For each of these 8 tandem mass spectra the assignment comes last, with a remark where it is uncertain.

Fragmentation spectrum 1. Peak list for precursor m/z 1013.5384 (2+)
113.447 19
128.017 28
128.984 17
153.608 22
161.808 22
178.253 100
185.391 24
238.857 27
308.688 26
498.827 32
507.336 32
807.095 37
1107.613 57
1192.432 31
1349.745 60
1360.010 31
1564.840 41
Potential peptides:
  GTVGFSGAELENLVNQAALK[+8.0142] (prob. 60%)
  another sequence or form (prob. 40%)
Observed mass: 2025.062 Da
What each peak is:
113.447 19 n/a
128.017 28 n/a
128.984 17 n/a
153.608 22 n/a
161.808 22 n/a
178.253 100 n/a
185.391 24 n/a
238.857 27 n/a
308.688 26 n/a
498.827 32 n/a
507.336 32 n/a
807.095 37 n/a
1107.613 57 y10
1192.432 31 n/a
1349.745 60 y12
1360.010 31 n/a
1564.840 41 y15

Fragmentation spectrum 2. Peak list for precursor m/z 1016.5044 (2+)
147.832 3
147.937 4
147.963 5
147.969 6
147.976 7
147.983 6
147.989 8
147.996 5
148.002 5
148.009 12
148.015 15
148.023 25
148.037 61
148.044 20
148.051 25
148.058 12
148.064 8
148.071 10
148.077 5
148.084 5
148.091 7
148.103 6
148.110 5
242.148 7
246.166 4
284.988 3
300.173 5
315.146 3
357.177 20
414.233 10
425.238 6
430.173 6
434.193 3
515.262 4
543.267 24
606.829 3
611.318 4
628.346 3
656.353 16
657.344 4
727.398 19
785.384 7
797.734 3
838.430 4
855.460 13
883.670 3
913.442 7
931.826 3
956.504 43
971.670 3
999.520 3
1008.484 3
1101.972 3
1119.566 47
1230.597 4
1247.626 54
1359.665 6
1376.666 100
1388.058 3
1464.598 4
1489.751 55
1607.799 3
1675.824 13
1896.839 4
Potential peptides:
  IDQWLEQYTQAIETAGR[+10.0083] (prob. 99%)
Precursor mass error: +0.3 ppm
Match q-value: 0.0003
Observed mass: 2030.994 Da
What each peak is:
147.832 3 n/a
147.937 4 n/a
147.963 5 n/a
147.969 6 n/a
147.976 7 n/a
147.983 6 n/a
147.989 8 n/a
147.996 5 n/a
148.002 5 n/a
148.009 12 n/a
148.015 15 n/a
148.023 25 n/a
148.037 61 n/a
148.044 20 n/a
148.051 25 n/a
148.058 12 n/a
148.064 8 n/a
148.071 10 n/a
148.077 5 n/a
148.084 5 n/a
148.091 7 n/a
148.103 6 n/a
148.110 5 n/a
242.148 7 y2
246.166 4 n/a
284.988 3 n/a
300.173 5 internal-WL
315.146 3 internal-QW
357.177 20 b3
414.233 10 y4
425.238 6 n/a
430.173 6 internal-DQW
434.193 3 n/a
515.262 4 n/a
543.267 24 n/a
606.829 3 n/a
611.318 4 n/a
628.346 3 n/a
656.353 16 n/a
657.344 4 n/a
727.398 19 y7
785.384 7 b6
797.734 3 n/a
838.430 4 y14^2
855.460 13 y8
883.670 3 n/a
913.442 7 b7
931.826 3 n/a
956.504 43 y9
971.670 3 n/a
999.520 3 n/a
1008.484 3 n/a
1101.972 3 n/a
1119.566 47 y10
1230.597 4 y11-NH3
1247.626 54 y11
1359.665 6 n/a
1376.666 100 b11
1388.058 3 n/a
1464.598 4 n/a
1489.751 55 b12
1607.799 3 n/a
1675.824 13 y14
1896.839 4 n/a

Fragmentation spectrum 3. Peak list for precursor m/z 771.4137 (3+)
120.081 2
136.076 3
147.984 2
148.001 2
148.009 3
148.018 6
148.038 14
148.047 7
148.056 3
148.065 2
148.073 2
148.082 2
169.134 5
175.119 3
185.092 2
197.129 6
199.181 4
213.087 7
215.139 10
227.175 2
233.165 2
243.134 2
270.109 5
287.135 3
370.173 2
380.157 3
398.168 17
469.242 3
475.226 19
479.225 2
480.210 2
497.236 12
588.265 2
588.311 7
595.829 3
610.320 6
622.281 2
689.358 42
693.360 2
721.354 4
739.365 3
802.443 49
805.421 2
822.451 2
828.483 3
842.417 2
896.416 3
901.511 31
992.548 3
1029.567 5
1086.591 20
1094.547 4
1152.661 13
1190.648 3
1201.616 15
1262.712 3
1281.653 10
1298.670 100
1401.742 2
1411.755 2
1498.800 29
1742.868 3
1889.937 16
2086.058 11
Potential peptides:
  ILPVFDEPPNPTNVEESLK[+8.0142]R[+10.0083] (prob. 70%)
  another sequence or form (prob. 30%)
Observed mass: 2311.219 Da
What each peak is:
120.081 2 imm. F
136.076 3 n/a
147.984 2 n/a
148.001 2 n/a
148.009 3 n/a
148.018 6 n/a
148.038 14 n/a
148.047 7 n/a
148.056 3 n/a
148.065 2 n/a
148.073 2 n/a
148.082 2 n/a
169.134 5 n/a
175.119 3 n/a
185.092 2 n/a
197.129 6 n/a
199.181 4 a2
213.087 7 n/a
215.139 10 n/a
227.175 2 b2
233.165 2 n/a
243.134 2 n/a
270.109 5 n/a
287.135 3 n/a
370.173 2 n/a
380.157 3 n/a
398.168 17 n/a
469.242 3 n/a
475.226 19 n/a
479.225 2 n/a
480.210 2 n/a
497.236 12 n/a
588.265 2 n/a
588.311 7 n/a
595.829 3 y10^2
610.320 6 n/a
622.281 2 n/a
689.358 42 n/a
693.360 2 n/a
721.354 4 n/a
739.365 3 n/a
802.443 49 n/a
805.421 2 y14-H2O^2
822.451 2 n/a
828.483 3 n/a
842.417 2 n/a
896.416 3 n/a
901.511 31 n/a
992.548 3 y8
1029.567 5 n/a
1086.591 20 n/a
1094.547 4 n/a
1152.661 13 n/a
1190.648 3 y10
1201.616 15 b11-H2O
1262.712 3 n/a
1281.653 10 n/a
1298.670 100 n/a
1401.742 2 y12
1411.755 2 n/a
1498.800 29 y13
1742.868 3 y15
1889.937 16 y16
2086.058 11 y18

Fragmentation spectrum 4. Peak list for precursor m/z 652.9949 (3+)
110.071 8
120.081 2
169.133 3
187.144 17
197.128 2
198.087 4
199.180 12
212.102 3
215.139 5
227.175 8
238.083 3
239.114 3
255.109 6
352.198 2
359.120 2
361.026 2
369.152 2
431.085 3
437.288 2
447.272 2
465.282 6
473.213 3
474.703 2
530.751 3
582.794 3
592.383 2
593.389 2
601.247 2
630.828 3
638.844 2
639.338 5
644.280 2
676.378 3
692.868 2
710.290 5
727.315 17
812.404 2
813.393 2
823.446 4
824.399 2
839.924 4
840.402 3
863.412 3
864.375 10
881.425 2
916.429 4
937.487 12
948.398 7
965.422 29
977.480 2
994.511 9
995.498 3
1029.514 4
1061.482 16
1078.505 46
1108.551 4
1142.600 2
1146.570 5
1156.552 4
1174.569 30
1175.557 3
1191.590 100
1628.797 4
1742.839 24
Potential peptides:
  TLNDELEIIEGM[+15.9949]K[+8.0142]FDR[+10.0083] (prob. 70%)
  another sequence or form (prob. 30%)
Observed mass: 1955.963 Da
What each peak is:
110.071 8 n/a
120.081 2 imm. F
169.133 3 n/a
187.144 17 a2
197.128 2 b2-H2O
198.087 4 n/a
199.180 12 n/a
212.102 3 n/a
215.139 5 b2
227.175 8 n/a
238.083 3 n/a
239.114 3 n/a
255.109 6 n/a
352.198 2 n/a
359.120 2 n/a
361.026 2 n/a
369.152 2 n/a
431.085 3 n/a
437.288 2 n/a
447.272 2 n/a
465.282 6 n/a
473.213 3 n/a
474.703 2 n/a
530.751 3 n/a
582.794 3 n/a
592.383 2 n/a
593.389 2 n/a
601.247 2 n/a
630.828 3 n/a
638.844 2 n/a
639.338 5 n/a
644.280 2 n/a
676.378 3 n/a
692.868 2 y11^2
710.290 5 n/a
727.315 17 n/a
812.404 2 n/a
813.393 2 n/a
823.446 4 n/a
824.399 2 n/a
839.924 4 n/a
840.402 3 n/a
863.412 3 y14-NH3^2
864.375 10 n/a
881.425 2 n/a
916.429 4 y7
937.487 12 n/a
948.398 7 n/a
965.422 29 n/a
977.480 2 n/a
994.511 9 n/a
995.498 3 n/a
1029.514 4 y8
1061.482 16 n/a
1078.505 46 n/a
1108.551 4 n/a
1142.600 2 y9
1146.570 5 n/a
1156.552 4 n/a
1174.569 30 n/a
1175.557 3 n/a
1191.590 100 n/a
1628.797 4 y13
1742.839 24 y14

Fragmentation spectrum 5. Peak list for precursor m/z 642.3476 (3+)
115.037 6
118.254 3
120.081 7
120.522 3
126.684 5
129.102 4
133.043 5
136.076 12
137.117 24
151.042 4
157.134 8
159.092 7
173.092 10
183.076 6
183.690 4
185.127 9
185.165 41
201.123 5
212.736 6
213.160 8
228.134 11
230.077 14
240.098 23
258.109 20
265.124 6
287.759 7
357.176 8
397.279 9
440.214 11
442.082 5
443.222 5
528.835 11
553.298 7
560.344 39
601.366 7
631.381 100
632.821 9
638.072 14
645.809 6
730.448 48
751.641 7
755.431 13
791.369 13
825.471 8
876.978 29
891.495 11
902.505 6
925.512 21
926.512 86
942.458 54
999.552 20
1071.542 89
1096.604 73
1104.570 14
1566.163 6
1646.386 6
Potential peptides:
  ATTGLK[+8.0142]PVDSGC[+57.0215]VAYVLR[+10.0083] (prob. 90%)
Precursor mass error: +0.1 ppm
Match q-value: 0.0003
Observed mass: 1924.021 Da
What each peak is:
115.037 6 n/a
118.254 3 n/a
120.081 7 n/a
120.522 3 n/a
126.684 5 n/a
129.102 4 n/a
133.043 5 imm. C(cam)
136.076 12 imm. Y
137.117 24 n/a
151.042 4 n/a
157.134 8 n/a
159.092 7 n/a
173.092 10 b2
183.076 6 n/a
183.690 4 n/a
185.127 9 y1
185.165 41 n/a
201.123 5 n/a
212.736 6 n/a
213.160 8 n/a
228.134 11 n/a
230.077 14 n/a
240.098 23 n/a
258.109 20 n/a
265.124 6 n/a
287.759 7 n/a
357.176 8 n/a
397.279 9 y3
440.214 11 n/a
442.082 5 n/a
443.222 5 n/a
528.835 11 n/a
553.298 7 n/a
560.344 39 y4
601.366 7 n/a
631.381 100 y5
632.821 9 n/a
638.072 14 n/a
645.809 6 n/a
730.448 48 y6
751.641 7 n/a
755.431 13 n/a
791.369 13 n/a
825.471 8 n/a
876.978 29 y16^2
891.495 11 b9
902.505 6 n/a
925.512 21 n/a
926.512 86 n/a
942.458 54 n/a
999.552 20 n/a
1071.542 89 n/a
1096.604 73 n/a
1104.570 14 n/a
1566.163 6 n/a
1646.386 6 n/a

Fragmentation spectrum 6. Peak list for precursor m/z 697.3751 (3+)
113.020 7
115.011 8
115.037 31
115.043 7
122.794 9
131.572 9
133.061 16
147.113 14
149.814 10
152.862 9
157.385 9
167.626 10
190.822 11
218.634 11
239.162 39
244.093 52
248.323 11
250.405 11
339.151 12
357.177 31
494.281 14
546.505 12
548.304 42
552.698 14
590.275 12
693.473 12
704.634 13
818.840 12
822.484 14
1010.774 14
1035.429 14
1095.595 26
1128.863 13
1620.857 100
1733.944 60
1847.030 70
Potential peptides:
  DQLIYNLLK[+8.0142]EEQTPQNK[+8.0142] (prob. 50%)
  another sequence or form (prob. 50%)
Observed mass: 2089.103 Da
What each peak is:
113.020 7 n/a
115.011 8 n/a
115.037 31 n/a
115.043 7 n/a
122.794 9 n/a
131.572 9 n/a
133.061 16 n/a
147.113 14 n/a
149.814 10 n/a
152.862 9 n/a
157.385 9 n/a
167.626 10 n/a
190.822 11 n/a
218.634 11 n/a
239.162 39 n/a
244.093 52 b2
248.323 11 n/a
250.405 11 n/a
339.151 12 n/a
357.177 31 b3
494.281 14 y4
546.505 12 n/a
548.304 42 n/a
552.698 14 n/a
590.275 12 n/a
693.473 12 n/a
704.634 13 n/a
818.840 12 n/a
822.484 14 n/a
1010.774 14 n/a
1035.429 14 n/a
1095.595 26 n/a
1128.863 13 n/a
1620.857 100 y13
1733.944 60 y14
1847.030 70 y15

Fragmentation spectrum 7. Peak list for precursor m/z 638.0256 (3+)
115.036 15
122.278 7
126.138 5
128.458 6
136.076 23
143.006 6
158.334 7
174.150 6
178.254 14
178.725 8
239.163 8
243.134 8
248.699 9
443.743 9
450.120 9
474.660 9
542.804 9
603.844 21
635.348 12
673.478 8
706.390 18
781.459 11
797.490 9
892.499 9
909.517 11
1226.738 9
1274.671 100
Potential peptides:
  GHVDILAPTVQELAALEK[+8.0142] (prob. 60%)
  another sequence or form (prob. 40%)
Observed mass: 1911.055 Da
What each peak is:
115.036 15 n/a
122.278 7 n/a
126.138 5 n/a
128.458 6 n/a
136.076 23 n/a
143.006 6 n/a
158.334 7 n/a
174.150 6 n/a
178.254 14 n/a
178.725 8 n/a
239.163 8 n/a
243.134 8 n/a
248.699 9 n/a
443.743 9 b9-H2O^2
450.120 9 n/a
474.660 9 n/a
542.804 9 n/a
603.844 21 y11^2
635.348 12 b6
673.478 8 n/a
706.390 18 b7
781.459 11 y7
797.490 9 n/a
892.499 9 y8-NH3
909.517 11 y8
1226.738 9 n/a
1274.671 100 n/a

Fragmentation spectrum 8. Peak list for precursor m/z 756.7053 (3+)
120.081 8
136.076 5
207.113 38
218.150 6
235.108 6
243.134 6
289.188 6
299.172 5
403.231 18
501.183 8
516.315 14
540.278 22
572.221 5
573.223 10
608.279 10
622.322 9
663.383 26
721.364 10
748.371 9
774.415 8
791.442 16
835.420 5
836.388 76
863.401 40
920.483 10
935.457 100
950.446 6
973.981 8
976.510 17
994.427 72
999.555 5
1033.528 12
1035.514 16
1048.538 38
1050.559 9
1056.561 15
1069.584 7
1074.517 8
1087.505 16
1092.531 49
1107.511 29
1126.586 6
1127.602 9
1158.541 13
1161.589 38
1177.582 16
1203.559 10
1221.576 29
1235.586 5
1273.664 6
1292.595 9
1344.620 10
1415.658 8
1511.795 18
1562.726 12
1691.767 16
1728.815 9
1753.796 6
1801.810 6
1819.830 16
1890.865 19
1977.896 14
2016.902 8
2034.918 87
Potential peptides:
  TTTHVPPELGQIMDSETFEK[+8.0142] (prob. 90%)
Precursor mass error: +3.1 ppm
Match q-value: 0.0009
Observed mass: 2267.094 Da
What each peak is:
120.081 8 imm. F
136.076 5 n/a
207.113 38 n/a
218.150 6 n/a
235.108 6 n/a
243.134 6 n/a
289.188 6 n/a
299.172 5 internal-LGQ
403.231 18 n/a
501.183 8 n/a
516.315 14 n/a
540.278 22 b5
572.221 5 n/a
573.223 10 n/a
608.279 10 n/a
622.322 9 internal-PPELGQ
663.383 26 n/a
721.364 10 n/a
748.371 9 y6
774.415 8 n/a
791.442 16 n/a
835.420 5 n/a
836.388 76 n/a
863.401 40 y7
920.483 10 n/a
935.457 100 n/a
950.446 6 n/a
973.981 8 y17-H2O^2
976.510 17 b9
994.427 72 y8
999.555 5 n/a
1033.528 12 b10
1035.514 16 n/a
1048.538 38 n/a
1050.559 9 n/a
1056.561 15 n/a
1069.584 7 n/a
1074.517 8 n/a
1087.505 16 n/a
1092.531 49 n/a
1107.511 29 y9
1126.586 6 n/a
1127.602 9 n/a
1158.541 13 n/a
1161.589 38 b11
1177.582 16 n/a
1203.559 10 n/a
1221.576 29 n/a
1235.586 5 y10
1273.664 6 n/a
1292.595 9 y11
1344.620 10 n/a
1415.658 8 n/a
1511.795 18 n/a
1562.726 12 n/a
1691.767 16 n/a
1728.815 9 y15
1753.796 6 n/a
1801.810 6 n/a
1819.830 16 b17-H2O
1890.865 19 n/a
1977.896 14 n/a
2016.902 8 n/a
2034.918 87 n/a

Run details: Origin (species): Homo sapiens. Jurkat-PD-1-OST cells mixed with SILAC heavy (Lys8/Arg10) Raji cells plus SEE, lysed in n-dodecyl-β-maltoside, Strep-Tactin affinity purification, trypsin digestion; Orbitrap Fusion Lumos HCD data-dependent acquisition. Proteolysis: trypsin. Tandem mass spectra were obtained on Orbitrap Fusion Lumos. Processing: isotope clusters collapsed and converted to charge 1; other peaks left as measured.